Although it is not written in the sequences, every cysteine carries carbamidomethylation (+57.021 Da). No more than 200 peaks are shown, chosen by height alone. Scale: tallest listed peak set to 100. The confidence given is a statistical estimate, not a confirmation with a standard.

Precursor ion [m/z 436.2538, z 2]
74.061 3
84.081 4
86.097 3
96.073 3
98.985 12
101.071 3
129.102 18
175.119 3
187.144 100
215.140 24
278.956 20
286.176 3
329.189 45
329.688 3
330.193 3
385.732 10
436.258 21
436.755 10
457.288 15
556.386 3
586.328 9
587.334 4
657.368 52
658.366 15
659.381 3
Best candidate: TIAEKPGR
Assignment confidence: 0.99
Close rivals: none found
PTMs: none; Chemical formula: C37H66N12O12; Mass error: +0.8 ppm; Explained intensity: 75%; Backbone bonds with an ion: 6 of 7; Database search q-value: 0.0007; Protein match: Adenosylhomocysteinase (ahcY, Q0RAY6); Location: 169-176; Species: Frankia alni; Precursor neutral mass: 870.493 Da; Order not shown by the fragments: P6-G7
What each peak is:
y1 175.119
y3 329.189
y4 457.288
y5 586.328
y6 657.368
y7++ 385.732
b2 215.140
b3 286.176
a1 74.061
a2 187.144
immonium K-NH3 84.081
immonium L/I 86.097
y3 iso1 330.193
y5 iso1 587.334
y6 iso1 658.366

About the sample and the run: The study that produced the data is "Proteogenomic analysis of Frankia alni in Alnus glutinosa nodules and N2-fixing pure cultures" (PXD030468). Organism of origin: Frankia alni. Recorded for this sample: strain: ACN14a. The proteins were cleaved with trypsin. Instrument used: Q Exactive HF.